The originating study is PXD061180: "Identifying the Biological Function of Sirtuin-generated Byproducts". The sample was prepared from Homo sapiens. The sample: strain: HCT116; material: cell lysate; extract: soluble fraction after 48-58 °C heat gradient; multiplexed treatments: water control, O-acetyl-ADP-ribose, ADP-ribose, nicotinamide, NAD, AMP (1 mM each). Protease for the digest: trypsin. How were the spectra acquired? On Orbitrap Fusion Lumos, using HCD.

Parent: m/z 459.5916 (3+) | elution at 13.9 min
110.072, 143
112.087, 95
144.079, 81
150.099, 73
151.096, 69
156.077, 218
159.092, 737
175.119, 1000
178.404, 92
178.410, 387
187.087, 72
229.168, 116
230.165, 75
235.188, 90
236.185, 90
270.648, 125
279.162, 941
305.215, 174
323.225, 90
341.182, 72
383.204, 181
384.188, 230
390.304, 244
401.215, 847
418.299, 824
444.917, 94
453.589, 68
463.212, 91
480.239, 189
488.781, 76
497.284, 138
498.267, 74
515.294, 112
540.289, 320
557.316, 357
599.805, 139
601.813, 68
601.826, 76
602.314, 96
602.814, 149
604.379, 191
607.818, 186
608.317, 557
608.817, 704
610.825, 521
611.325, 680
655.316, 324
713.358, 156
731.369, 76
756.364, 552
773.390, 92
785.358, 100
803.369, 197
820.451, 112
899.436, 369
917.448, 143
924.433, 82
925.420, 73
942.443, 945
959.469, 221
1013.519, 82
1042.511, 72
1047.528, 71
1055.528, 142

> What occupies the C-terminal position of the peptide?
Arginine (R)

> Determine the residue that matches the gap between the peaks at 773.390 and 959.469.
Subtraction gives 186.079, which matches the residue mass of tryptophan (W) (186.079).

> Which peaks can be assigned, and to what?
y1 175.119; y3 401.215; y4 557.316; y4^2 279.162; y6 773.390; y7 959.469; y7^2 480.239; b1 418.299; b2 604.379; b4 820.451; b5^2 488.781; b7^2 601.826; y3-18 383.204; y3-17 384.188; y4-17 540.289; y4-17^2 270.648; y5-17 655.316; y6-17 756.364; y7-17 942.443; a1 390.304; prec-18^3 453.589; imm R-17 112.087; imm W 159.092; whole tag 305.215

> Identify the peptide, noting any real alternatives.
(+304.21)-IWTDRPER
Confidence in the match: 98%
Not ruled out: n/a

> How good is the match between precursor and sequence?
A theoretical m/z of 459.5917 puts the error at -0.2 ppm.